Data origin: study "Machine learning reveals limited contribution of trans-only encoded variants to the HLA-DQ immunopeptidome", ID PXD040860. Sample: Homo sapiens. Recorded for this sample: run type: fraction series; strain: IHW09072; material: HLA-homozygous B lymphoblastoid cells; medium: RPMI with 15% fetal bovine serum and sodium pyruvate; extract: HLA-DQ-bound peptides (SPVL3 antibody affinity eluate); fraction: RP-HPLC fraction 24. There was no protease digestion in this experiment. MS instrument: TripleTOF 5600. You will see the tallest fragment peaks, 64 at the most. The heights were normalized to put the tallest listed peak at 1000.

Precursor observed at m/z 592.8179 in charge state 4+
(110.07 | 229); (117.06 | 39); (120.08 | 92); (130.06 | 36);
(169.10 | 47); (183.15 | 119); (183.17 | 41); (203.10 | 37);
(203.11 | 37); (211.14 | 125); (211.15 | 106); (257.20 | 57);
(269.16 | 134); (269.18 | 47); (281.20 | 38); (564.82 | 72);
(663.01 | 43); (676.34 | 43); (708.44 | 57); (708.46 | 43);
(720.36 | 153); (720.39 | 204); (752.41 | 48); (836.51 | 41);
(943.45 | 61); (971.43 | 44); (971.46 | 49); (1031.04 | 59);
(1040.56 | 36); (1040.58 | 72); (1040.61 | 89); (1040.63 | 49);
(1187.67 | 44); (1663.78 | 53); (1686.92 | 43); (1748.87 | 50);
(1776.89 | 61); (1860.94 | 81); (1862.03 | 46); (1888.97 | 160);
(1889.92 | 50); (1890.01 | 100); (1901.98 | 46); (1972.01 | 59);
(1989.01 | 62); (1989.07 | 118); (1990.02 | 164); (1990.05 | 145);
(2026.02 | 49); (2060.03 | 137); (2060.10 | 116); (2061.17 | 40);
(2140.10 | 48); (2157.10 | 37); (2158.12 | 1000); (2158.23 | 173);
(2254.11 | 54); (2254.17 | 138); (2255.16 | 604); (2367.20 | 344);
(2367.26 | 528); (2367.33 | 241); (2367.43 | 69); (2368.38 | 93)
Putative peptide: LPPASSEARNSAFGFQGRLLHL (confidence 0.99)
Theoretical neutral mass: 2367.2448 Da
Intensity explained: 40%
From protein: Tumor necrosis factor ligand superfamily member 9 (TNFSF9, P41273)
Order not fixed by the main ion series: S5-E7, A8-A12, G14-F15, G17-L19, H21-L22
Interpreted peaks:
2158.12 y(20)
2255.16 y(21)
110.07 imm(H)
1990.02 y(18)
269.16 y(2)
211.14 b(2)
183.15 a(2)
1040.61 y(9)
1031.04 y(19)++
1972.01 y(18)-H2O
708.44 y(6)
2140.10 y(20)-H2O
752.41 y(21)+++
1187.67 y(10)
663.01 b(19)+++
1686.92 y(15)
836.51 y(7)